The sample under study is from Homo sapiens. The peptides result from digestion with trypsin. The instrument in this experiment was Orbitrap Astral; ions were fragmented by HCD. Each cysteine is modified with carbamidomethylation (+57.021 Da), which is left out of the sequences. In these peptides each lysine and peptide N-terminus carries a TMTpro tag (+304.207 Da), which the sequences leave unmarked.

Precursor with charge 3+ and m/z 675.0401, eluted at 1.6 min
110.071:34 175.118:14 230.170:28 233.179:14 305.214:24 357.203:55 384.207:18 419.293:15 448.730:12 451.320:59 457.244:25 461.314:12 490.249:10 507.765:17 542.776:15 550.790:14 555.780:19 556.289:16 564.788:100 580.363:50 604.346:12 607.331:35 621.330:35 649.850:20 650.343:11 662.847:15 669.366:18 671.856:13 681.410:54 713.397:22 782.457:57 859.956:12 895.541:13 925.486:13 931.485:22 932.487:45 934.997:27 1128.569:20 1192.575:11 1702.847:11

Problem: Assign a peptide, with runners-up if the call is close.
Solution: {"RHDAETNITTEK": "99%"}

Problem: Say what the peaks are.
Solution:
immonium H: 110.071
tag ion: 305.214
b3++: 357.203
b4-NH3++: 384.207
b5-NH3++: 448.730
y1: 451.320
b5++: 457.244
b1: 461.314
b6++: 507.765
b7-H2O++: 555.780
b7++: 564.788
y2: 580.363
b8++: 621.330
b9-H2O++: 662.847
prec-NH3+++: 669.366
b9++: 671.856
y3: 681.410
b3: 713.397
y4: 782.457
y5: 895.541
b7: 1128.569